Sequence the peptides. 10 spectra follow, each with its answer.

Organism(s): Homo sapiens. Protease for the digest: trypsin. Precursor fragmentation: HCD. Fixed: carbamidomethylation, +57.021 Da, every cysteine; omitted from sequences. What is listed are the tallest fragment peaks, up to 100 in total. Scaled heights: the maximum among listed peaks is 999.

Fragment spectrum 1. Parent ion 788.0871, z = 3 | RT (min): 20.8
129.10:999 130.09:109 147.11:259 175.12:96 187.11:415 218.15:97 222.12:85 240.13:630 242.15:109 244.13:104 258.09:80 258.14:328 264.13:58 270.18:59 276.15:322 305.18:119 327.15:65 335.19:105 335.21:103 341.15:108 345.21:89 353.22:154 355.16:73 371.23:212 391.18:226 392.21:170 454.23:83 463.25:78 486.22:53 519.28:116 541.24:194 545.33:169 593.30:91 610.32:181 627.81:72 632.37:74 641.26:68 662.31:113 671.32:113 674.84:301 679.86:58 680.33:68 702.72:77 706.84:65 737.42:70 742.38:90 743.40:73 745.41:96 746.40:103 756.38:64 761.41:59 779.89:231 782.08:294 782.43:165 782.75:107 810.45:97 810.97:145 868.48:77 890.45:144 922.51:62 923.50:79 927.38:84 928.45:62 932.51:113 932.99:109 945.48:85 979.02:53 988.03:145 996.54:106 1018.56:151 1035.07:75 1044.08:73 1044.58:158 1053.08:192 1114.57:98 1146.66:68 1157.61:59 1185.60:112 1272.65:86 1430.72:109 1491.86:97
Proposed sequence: EKLQEDKPTFKKEEIKDEK (99%)
Identified fragments:
129.10	y1-H2O
130.09	y1-NH3
147.11	y1
240.13	b2-H2O
258.14	b2
276.15	y2
353.22	b3-H2O
371.23	b3
391.18	y3
486.22	internal-LQED
519.28	y4
610.32	b5-H2O
746.40	y12++
782.08	precursor-H2O+++
810.45	y13++
890.45	y7

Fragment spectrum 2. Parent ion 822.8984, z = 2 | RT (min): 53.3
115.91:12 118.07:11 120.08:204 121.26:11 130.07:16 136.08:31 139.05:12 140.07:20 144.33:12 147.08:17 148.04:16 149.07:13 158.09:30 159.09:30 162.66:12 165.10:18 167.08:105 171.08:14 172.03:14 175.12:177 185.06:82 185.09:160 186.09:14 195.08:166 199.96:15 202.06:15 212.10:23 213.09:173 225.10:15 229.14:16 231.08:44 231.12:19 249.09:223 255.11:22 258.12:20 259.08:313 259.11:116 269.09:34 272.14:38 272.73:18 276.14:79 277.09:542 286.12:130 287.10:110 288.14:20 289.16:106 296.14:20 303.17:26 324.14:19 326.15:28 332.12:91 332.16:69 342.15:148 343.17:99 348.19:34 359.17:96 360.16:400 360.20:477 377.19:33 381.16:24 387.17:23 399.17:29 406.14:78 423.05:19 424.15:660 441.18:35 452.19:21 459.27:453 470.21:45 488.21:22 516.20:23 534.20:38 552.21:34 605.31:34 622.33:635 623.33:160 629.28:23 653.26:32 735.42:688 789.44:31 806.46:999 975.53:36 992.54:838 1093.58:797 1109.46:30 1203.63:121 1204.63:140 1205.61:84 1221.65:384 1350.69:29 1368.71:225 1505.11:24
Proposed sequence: M(ox)EFQTWALYVANR (99%)
Identified fragments:
120.08	imm F
136.08	imm Y
158.09	y1-NH3
159.09	imm W
175.12	y1
213.09	b2-CH4SO
249.09	a2
258.12	internal-WA
259.08	b2-H2O
272.14	y2-NH3
276.14	internal-FQ
277.09	b2
288.14	internal-TW
289.16	y2
343.17	y3-NH3
348.19	internal-ALY
359.17	internal-TWA
360.16	b3-CH4SO
360.20	y3
377.19	internal-FQT
406.14	b3-H2O
424.15	b3
459.27	y4
534.20	b4-H2O
552.21	b4
605.31	y5-NH3
622.33	y5
653.26	b5
735.42	y6
789.44	y7-NH3
806.46	y7
992.54	y8
1093.58	y9
1203.63	y10-H2O
1204.63	y10-H2O isotope
1221.65	y10
1368.71	y11

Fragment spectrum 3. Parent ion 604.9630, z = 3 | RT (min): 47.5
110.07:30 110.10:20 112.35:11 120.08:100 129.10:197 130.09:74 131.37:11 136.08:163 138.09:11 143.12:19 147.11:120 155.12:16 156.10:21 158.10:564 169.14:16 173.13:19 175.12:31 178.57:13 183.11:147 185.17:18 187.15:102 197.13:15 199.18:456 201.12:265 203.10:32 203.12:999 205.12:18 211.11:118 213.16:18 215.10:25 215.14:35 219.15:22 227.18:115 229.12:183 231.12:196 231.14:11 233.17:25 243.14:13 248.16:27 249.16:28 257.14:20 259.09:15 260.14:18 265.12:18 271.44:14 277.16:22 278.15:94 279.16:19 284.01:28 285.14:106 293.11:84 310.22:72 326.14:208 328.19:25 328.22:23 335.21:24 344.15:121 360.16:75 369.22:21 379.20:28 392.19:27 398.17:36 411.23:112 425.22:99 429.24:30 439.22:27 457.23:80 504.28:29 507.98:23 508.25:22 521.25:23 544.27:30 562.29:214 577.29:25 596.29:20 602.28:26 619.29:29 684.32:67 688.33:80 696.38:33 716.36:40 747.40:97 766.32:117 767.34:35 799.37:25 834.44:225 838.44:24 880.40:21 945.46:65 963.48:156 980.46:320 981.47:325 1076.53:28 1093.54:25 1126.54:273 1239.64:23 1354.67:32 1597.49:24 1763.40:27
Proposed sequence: MVEVDIYESGKHFMK (99%)
Identified fragments:
110.07	imm H
120.08	imm F
129.10	y1-H2O
130.09	y1-NH3
136.08	imm Y
147.11	y1
203.12	a2
231.12	b2
260.14	y2-H2O
278.15	y2
326.14	internal-EVD-H2O
328.19	internal-VEV
344.15	internal-EVD
360.16	b3
392.19	internal-DIY
425.22	y3
457.23	internal-EVDI
544.27	y4-H2O
562.29	y4
747.40	y6
834.44	y7
945.46	y8-H2O
963.48	y8
1126.54	y9
1239.64	y10
1354.67	y11

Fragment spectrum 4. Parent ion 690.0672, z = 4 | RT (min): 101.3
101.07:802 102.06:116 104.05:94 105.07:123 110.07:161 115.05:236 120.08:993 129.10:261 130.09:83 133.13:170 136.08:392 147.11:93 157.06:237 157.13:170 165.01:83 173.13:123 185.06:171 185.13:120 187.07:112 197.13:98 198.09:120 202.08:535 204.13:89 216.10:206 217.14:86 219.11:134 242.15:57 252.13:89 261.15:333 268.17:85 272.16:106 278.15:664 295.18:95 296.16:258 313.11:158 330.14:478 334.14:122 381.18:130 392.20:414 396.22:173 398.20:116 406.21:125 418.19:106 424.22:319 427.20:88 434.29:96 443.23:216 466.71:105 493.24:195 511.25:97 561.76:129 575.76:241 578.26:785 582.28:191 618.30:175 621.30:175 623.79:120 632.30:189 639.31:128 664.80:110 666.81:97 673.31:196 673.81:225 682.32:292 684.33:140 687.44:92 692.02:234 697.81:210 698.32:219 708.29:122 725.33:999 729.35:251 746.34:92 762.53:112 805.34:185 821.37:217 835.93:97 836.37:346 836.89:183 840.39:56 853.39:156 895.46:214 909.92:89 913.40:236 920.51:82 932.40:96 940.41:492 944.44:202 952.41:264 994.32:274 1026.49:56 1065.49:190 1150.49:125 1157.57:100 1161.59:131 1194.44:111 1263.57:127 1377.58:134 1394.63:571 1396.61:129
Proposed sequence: SNQLFN(deam)GHGGHIMPPTQSQFGEMGGK (99%)
Identified fragments:
101.07	imm Q
102.06	imm E
104.05	imm M
110.07	imm H
115.05	internal-GG
120.08	imm F
129.10	y1-H2O
130.09	y1-NH3
147.11	y1
185.06	b2-NH3
187.07	internal-GE
198.09	internal-QS-H2O
202.08	b2
204.13	y2
216.10	internal-QS
242.15	internal-QL
261.15	y3
278.15	internal-PPT-H2O
296.16	internal-PPT
313.11	b3-NH3
330.14	b3
334.14	internal-FGE
392.20	y4
418.19	y8-H2O++
424.22	internal-PPTQ
427.20	y8++
443.23	b4
511.25	internal-PPTQS
575.76	b11++
578.26	y6
582.28	y16+++
623.79	b12-NH3++
632.30	b12++
639.31	internal-PPTQSQ
673.31	y13-H2O++
673.81	y13-NH3++
682.32	y13++
697.81	b13++
698.32	b13++ isotope
708.29	y7-NH3
725.33	y7
746.34	b14++
836.37	y8-NH3
836.89	b16-NH3++
853.39	y8
940.41	y9
1150.49	b11
1263.57	b12
1377.58	b13-NH3
1394.63	b13

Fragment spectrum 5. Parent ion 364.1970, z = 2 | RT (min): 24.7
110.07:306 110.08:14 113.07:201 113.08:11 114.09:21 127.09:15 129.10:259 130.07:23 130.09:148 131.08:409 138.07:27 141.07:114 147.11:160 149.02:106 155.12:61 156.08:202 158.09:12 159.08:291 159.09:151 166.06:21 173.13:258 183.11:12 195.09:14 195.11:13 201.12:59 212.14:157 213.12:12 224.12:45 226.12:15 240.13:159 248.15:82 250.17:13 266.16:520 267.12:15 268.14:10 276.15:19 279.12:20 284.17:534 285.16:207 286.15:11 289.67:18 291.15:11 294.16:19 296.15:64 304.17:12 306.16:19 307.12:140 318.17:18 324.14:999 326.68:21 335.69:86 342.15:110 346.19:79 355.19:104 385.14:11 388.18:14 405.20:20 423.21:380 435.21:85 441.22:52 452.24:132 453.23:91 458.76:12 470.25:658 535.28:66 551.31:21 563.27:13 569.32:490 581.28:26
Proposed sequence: GTVWHK (98%)
Identified fragments:
110.07	imm H
129.10	y1-H2O
130.09	y1-NH3
131.08	a2
141.07	b2-H2O
147.11	y1
159.08	b2
159.09	imm W
173.13	internal-TV-CO
183.11	internal-TV-H2O
201.12	internal-TV
240.13	b3-H2O
266.16	y2-H2O
284.17	y2
285.16	y4++
286.15	internal-VW
291.15	b5++
296.15	internal-WH-CO
324.14	internal-WH
326.68	y5-H2O++
335.69	y5++
355.19	precursor-H2O++
423.21	internal-VWH
452.24	y3-H2O
453.23	y3-NH3
470.25	y3
551.31	y4-H2O
563.27	b5-H2O
569.32	y4
581.28	b5

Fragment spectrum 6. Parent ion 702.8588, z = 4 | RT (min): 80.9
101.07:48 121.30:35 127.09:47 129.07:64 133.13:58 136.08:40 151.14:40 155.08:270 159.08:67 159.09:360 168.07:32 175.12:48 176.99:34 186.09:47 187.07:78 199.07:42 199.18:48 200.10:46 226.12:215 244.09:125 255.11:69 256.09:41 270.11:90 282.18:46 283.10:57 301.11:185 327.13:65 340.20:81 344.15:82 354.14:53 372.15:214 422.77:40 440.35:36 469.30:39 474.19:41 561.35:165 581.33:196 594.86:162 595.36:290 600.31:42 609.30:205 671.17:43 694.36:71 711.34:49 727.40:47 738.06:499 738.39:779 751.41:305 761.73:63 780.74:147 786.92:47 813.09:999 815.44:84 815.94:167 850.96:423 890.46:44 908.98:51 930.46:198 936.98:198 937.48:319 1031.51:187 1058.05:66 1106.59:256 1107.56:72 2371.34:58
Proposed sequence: GDAGAPGAPGGKGDAGAPGERGPPGLAGAPGLR (90%)
Identified fragments:
101.07	internal-AG-CO
127.09	internal-PG-CO
129.07	internal-AG
155.08	internal-PG
175.12	y1
187.07	internal-DA
200.10	internal-AGA
226.12	internal-GAP
244.09	b3
283.10	b4-H2O
301.11	b4
340.20	internal-PGGK
344.15	a5
354.14	b5-H2O
372.15	b5
738.06	y25+++
738.39	y25+++ isotope
751.41	y16++
761.73	y26+++
780.74	y27+++
813.09	y28+++
815.44	y18++
850.96	y19++
936.98	y21++
937.48	y21++ isotope
1058.05	y24++
1106.59	y25++

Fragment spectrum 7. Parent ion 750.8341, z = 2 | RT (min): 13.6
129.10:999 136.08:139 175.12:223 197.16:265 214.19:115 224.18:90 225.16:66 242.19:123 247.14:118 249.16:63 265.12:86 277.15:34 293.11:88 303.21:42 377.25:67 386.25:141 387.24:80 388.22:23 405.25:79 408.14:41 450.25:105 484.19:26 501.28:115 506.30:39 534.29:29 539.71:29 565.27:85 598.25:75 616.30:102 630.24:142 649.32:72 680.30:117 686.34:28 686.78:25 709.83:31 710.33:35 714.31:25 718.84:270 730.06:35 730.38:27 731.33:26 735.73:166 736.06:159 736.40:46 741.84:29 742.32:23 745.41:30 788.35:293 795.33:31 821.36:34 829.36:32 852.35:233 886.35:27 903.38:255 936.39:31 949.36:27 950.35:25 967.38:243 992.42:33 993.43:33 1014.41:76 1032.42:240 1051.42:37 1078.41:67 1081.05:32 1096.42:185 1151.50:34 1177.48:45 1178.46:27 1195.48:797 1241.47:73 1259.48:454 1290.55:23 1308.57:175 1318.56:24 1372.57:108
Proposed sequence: KIYEDGDDDM(ox)KR (99%)
Identified fragments:
136.08	imm Y
175.12	y1
214.19	a2
224.18	b2-H2O
225.16	b2-NH3
242.19	b2
249.16	internal-IY-CO
265.12	internal-YE-CO
277.15	internal-IY
293.11	internal-YE
303.21	y2
377.25	a3
386.25	y3-CH4SO
387.24	b3-H2O
388.22	b3-NH3
405.25	b3
408.14	internal-YED
450.25	y3
484.19	y8++
501.28	y4-CH4SO
506.30	a4
534.29	b4
539.71	y9-H2O++
565.27	y4
598.25	y10-CH4SO++
616.30	y5-CH4SO
630.24	y10++
649.32	b5
680.30	y5
686.78	y11++
718.84	precursor-CH4SO++
731.33	y6-CH4SO
742.32	precursor-NH3++
788.35	y7-CH4SO
795.33	y6
821.36	b7
852.35	y7
903.38	y8-CH4SO
936.39	b8
949.36	y8-H2O
950.35	y8-NH3
967.38	y8
1032.42	y9-CH4SO
1051.42	b9
1078.41	y9-H2O
1096.42	y9
1195.48	y10-CH4SO
1241.47	y10-H2O
1259.48	y10
1308.57	y11-CH4SO
1372.57	y11

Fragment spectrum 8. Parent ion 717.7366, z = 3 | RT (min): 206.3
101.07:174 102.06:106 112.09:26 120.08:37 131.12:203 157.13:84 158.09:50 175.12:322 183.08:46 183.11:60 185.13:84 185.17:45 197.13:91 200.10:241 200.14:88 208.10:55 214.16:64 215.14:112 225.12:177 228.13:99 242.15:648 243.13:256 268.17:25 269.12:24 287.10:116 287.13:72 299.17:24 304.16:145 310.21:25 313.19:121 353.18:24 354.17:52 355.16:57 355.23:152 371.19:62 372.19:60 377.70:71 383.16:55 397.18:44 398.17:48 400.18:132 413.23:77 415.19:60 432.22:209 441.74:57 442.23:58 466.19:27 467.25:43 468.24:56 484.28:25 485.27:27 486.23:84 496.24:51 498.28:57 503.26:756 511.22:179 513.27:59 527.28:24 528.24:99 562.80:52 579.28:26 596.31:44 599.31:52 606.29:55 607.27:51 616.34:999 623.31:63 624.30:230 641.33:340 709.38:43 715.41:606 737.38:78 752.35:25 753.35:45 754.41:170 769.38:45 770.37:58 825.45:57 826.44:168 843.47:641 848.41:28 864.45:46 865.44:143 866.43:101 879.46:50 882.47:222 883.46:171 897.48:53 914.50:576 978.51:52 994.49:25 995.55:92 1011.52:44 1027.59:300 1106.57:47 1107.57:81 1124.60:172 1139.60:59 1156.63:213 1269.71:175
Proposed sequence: LQLN(deam)GNLQLELAQVLAQER (98%)
Identified fragments:
101.07	imm Q
102.06	imm E
112.09	imm R-NH3
157.13	internal-LA-CO
158.09	y1-NH3
175.12	y1
185.13	internal-LA
200.10	internal-AQ
200.14	internal-NL-CO
214.16	a2
215.14	internal-LE-CO
225.12	b2-NH3
228.13	internal-NL
242.15	b2
243.13	internal-LE
287.10	internal-N(deam)GN
287.13	y2-NH3
299.17	internal-AQV
304.16	y2
313.19	internal-LAQ
353.18	internal-QLE-H2O
355.23	b3
371.19	internal-QLE
400.18	internal-LN(deam)GN
413.23	y7-H2O++
415.19	y3-NH3
432.22	y3
442.23	internal-ELAQ
484.28	internal-LQLE
486.23	y4-NH3
503.26	y4
527.28	b5
599.31	y5-NH3
616.34	y5
623.31	b6-H2O
624.30	b6-NH3
641.33	b6
715.41	y6
737.38	b7-NH3
754.41	b7
826.44	y7-NH3
843.47	y7
864.45	b8-H2O
865.44	b8-NH3
882.47	b8
897.48	y8-NH3
914.50	y8
995.55	b9
1027.59	y9
1106.57	b10-H2O
1107.57	b10-NH3
1124.60	b10
1139.60	y10-NH3
1156.63	y10
1269.71	y11

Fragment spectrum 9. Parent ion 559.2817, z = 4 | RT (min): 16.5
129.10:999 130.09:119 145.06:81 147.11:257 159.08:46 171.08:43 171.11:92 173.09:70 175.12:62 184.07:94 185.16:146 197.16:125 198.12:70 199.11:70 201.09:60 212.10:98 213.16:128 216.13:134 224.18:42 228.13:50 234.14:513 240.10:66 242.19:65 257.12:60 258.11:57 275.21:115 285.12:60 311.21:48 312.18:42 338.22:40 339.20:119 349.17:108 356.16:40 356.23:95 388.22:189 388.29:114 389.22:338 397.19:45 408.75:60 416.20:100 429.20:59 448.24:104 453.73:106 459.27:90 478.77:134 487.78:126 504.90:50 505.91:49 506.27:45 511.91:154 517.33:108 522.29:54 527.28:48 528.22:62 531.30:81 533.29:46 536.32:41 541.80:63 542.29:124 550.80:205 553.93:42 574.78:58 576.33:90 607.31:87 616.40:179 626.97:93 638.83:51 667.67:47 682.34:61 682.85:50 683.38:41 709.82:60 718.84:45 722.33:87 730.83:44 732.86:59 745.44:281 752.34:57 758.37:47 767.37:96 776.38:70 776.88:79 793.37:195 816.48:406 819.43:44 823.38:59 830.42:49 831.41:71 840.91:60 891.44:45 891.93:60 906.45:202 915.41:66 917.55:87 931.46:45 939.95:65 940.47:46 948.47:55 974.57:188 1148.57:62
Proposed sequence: KINPTESTSKAEENEKVDSK (99%)
Identified fragments:
129.10	y1-H2O
130.09	y1-NH3
147.11	y1
216.13	y2-H2O
224.18	b2-H2O
234.14	y2
242.19	b2
338.22	b3-H2O
339.20	b3-NH3
349.17	y3
356.23	b3
388.22	internal-TSKA
448.24	y4
536.32	b5-H2O
574.78	y10++
576.33	y5
626.97	y17+++
638.83	y11++
667.67	b18+++
682.34	y12++
683.38	b6
732.86	y13++
767.37	y14-H2O++
776.38	y14++
776.88	y14++ isotope
819.43	y7
840.91	y15++
939.95	y17++
940.47	b9-H2O
948.47	y8

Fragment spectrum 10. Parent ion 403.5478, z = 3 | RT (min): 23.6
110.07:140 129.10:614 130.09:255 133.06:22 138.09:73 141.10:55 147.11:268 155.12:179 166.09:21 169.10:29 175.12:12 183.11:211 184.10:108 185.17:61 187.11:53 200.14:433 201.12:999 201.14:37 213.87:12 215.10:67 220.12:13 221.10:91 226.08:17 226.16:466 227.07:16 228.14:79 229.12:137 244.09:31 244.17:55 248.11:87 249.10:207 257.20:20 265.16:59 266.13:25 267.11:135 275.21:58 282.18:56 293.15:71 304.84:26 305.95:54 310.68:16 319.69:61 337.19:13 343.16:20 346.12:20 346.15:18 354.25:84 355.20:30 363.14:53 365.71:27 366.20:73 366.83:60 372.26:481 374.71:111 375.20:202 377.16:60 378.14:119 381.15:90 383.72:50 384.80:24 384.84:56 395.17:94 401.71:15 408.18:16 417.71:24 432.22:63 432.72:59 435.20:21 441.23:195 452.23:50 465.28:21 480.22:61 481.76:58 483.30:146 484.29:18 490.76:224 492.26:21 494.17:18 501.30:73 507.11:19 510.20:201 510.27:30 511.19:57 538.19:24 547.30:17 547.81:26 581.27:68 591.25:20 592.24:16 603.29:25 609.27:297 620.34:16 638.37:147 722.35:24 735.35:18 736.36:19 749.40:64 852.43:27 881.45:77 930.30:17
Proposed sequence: N(deam)LVDQHEPKK (99%)
Identified fragments:
110.07	imm H
129.10	y1-H2O
130.09	y1-NH3
147.11	y1
187.11	internal-VD-CO
201.12	a2
215.10	internal-VD
226.16	internal-PK
229.12	b2
244.09	internal-DQ
249.10	internal-HE-H2O
257.20	y2-H2O
266.13	internal-QH
267.11	internal-HE
275.21	y2
310.68	y5-H2O++
319.69	y5++
337.19	internal-EPK-H2O
343.16	internal-VDQ
346.15	b6-NH3++
354.25	y3-H2O
355.20	internal-EPK
372.26	y3
374.71	y6-H2O++
375.20	y6-NH3++
377.16	internal-QHE-H2O
381.15	internal-DQH
383.72	y6++
395.17	internal-QHE
432.22	y7-H2O++
432.72	y7-NH3++
441.23	y7++
480.22	internal-VDQH
481.76	y8-H2O++
483.30	y4-H2O
490.76	y8++
492.26	internal-HEPK
501.30	y4
510.20	internal-DQHE
547.30	y9++
638.37	y5
749.40	y6-NH3
881.45	y7